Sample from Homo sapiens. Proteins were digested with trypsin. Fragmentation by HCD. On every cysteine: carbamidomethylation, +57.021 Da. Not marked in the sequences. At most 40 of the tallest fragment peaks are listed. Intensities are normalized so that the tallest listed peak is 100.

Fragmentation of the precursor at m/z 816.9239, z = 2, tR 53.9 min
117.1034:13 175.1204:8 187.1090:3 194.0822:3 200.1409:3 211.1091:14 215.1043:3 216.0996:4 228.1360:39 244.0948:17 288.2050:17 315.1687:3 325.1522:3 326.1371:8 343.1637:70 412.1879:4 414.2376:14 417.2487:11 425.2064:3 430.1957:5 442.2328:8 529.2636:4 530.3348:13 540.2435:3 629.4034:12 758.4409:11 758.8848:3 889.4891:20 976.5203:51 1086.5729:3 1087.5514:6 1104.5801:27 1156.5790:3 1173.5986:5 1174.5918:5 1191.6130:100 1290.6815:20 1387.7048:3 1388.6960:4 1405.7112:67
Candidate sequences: {"VQN(deam)VSQSMEVLELR": 0.99}
Elemental formula: C68H117N19O25S
Intensity explained: 94%
Bonds covered: 12 of 13
Neutral mass: 1631.833 Da
Order not fixed by the main ion series: V1-Q2
Interpreted peaks:
117.1034 13 ?
175.1204 8 y1
187.1090 3 int VS
194.0822 3 ?
200.1409 3 a2
211.1091 14 b2-NH3
215.1043 3 int N(deam)V
216.0996 4 int SQ
228.1360 39 b2
244.0948 17 int QN(deam)
288.2050 17 y2
315.1687 3 a3
325.1522 3 b3-H2O
326.1371 8 b3-NH3
343.1637 70 b3
412.1879 4 ?
414.2376 14 a4
417.2487 11 y3
425.2064 3 b4-NH3
430.1957 5 int QN(deam)VS
442.2328 8 b4
529.2636 4 b5
530.3348 13 y4
540.2435 3 ?
629.4034 12 y5
758.4409 11 y6
758.8848 3 ?
889.4891 20 y7
976.5203 51 y8
1086.5729 3 y9-H2O
1087.5514 6 y9-NH3
1104.5801 27 y9
1156.5790 3 ?
1173.5986 5 y10-H2O
1174.5918 5 y10-NH3
1191.6130 100 y10
1290.6815 20 y11
1387.7048 3 y12-H2O
1388.6960 4 ?
1405.7112 67 y12